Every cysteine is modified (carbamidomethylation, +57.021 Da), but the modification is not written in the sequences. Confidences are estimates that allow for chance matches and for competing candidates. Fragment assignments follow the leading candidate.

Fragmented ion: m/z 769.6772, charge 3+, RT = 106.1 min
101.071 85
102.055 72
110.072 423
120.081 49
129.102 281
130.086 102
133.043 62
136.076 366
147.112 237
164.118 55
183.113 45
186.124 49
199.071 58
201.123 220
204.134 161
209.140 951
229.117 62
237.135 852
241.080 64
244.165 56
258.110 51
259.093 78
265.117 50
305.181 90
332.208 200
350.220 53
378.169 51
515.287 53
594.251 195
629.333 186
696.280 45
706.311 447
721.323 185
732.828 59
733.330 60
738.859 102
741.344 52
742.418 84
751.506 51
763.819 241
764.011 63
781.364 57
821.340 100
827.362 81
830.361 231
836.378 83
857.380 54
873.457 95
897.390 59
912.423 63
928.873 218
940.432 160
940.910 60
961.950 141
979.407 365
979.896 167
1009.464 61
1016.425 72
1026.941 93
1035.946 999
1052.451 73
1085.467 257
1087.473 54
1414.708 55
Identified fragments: 147.112 (y1 +K), 204.134 (y2 +G), 305.181 (y3 +T), 594.251 (y5 +CE), 706.311 (y11(2+)), 763.819 (y12(2+) +N(+0.98)), 821.340 (y13(2+) +D), 928.873 (y16(2+) +GSA), 979.407 (y17(2+) +T), 1035.946 (y18(2+) +L), 1085.467 (y19(2+) +V), 237.135 (b2 +HV), 350.220 (b3 +L), 857.380 (b15(2+)), 1052.451 (b18(2+) +CET), 129.102 (y1-H2O), 130.086 (y1-NH3), 186.124 (y2-H2O), 1026.941 (y18-H2O(2+)), 332.208 (b3-H2O), 209.140 (a2), 764.011 (prec-NH3(3+)), 102.055 (E immonium), 110.072 (H immonium), 133.043 (C(cam) immonium)
Peptide matches: {"HVLTGSADN(+0.98)SCRLWDCETGK": "very strong, 99%"}
PTMs: deamidation on N9 | Formula: C94H147N29O35S2 | Calculated monoisotopic mass: 2306.0056 Da | Mass error: +1.8 ppm | Explained intensity: 65% | Backbone bonds with an ion: 11 of 19 | Protein match: Eukaryotic translation initiation factor 3 subunit I (EIF3I, Q13347) | Organism: Homo sapiens | Observed mass: 2306.010 Da

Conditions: Organism(s): Homo sapiens. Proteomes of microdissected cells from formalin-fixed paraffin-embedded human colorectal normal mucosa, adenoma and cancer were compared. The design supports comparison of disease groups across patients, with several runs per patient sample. The sample: material: colorectal tissue, microdissected cells (FFPE); clinical group: cancer. The peptides result from digestion with trypsin. The technique used to fragment the peptides was HCD.